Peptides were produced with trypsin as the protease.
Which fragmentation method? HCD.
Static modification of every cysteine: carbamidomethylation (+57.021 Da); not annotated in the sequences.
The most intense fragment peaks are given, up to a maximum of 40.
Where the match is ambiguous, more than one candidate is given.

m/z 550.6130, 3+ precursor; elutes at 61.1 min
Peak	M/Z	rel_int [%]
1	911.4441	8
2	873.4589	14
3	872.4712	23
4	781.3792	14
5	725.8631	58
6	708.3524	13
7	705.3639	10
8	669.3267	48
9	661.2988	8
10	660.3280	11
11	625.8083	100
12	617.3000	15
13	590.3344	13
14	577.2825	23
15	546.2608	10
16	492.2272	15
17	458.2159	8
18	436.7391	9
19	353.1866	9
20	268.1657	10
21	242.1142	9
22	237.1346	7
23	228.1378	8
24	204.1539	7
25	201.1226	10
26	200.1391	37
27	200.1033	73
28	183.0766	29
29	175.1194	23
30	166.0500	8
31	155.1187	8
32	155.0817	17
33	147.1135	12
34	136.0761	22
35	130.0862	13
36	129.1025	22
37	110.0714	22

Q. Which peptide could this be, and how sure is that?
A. AQLSPGIYDDTSARR
Match probability: 99%

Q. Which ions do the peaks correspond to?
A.
625.81 → y11 2+
200.10 → b2
725.86 → y13 2+
669.33 → y12 2+
183.08 → b2-NH3
577.28 → y10 2+
175.12 → y1
136.08 → immonium Y
155.08 → PG internal
617.30 → y11-NH3 2+
492.23 → y8 2+
781.38 → y14-NH3 2+
590.33 → y5
660.33 → y12-H2O 2+
268.17 → PGI internal
201.12 → LS internal
705.36 → y6
242.11 → SPG internal
353.19 → y6 2+